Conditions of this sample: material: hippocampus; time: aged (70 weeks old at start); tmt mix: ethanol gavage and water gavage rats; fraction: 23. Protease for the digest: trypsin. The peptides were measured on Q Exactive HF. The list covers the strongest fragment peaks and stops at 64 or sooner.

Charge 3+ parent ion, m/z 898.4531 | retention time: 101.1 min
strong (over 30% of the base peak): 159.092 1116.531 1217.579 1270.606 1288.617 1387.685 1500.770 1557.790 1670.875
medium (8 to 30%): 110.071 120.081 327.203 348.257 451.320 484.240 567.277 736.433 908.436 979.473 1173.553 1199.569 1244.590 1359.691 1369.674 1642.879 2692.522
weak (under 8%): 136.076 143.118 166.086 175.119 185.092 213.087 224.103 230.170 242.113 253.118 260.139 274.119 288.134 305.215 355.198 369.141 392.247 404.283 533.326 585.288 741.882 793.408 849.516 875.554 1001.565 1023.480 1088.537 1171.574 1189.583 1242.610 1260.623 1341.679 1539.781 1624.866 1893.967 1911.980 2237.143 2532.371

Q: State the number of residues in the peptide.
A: Peptide length = 22 residues.

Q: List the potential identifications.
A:
1) (+304.21)-VEMEDAHTAVIGLPSGLETWSF (99%)

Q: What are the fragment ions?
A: immonium H (110.07) | immonium F (120.08) | immonium W (159.09) | y1 (166.09) | int PS (185.09) | int PSG-18 (224.10) | int PSG (242.11) | y2 (253.12) | int TW-28 (260.14) | int WS (274.12) | int TW (288.13) | cleaved tag (305.22) | int GLPS (355.20) | b1 (404.28) | int PSGLE (484.24) | b2 (533.33) | int PSGLET (585.29) | b11-18^2 (741.88) | b4 (793.41) | b5 (908.44) | b6 (979.47) | y9 (1023.48) | a7 (1088.54) | b7 (1116.53) | a8 (1189.58) | b8-18 (1199.57) | b8 (1217.58) | a9 (1260.62) | b9-18 (1270.61) | b9 (1288.62) | a10 (1359.69) | b10-18 (1369.67) | b10 (1387.69) | b11 (1500.77) | b12-18 (1539.78) | b12 (1557.79) | a13 (1642.88) | b13 (1670.88) | b16-18 (1893.97) | b16 (1911.98) | b19-18 (2237.14)

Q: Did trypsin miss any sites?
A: It has none.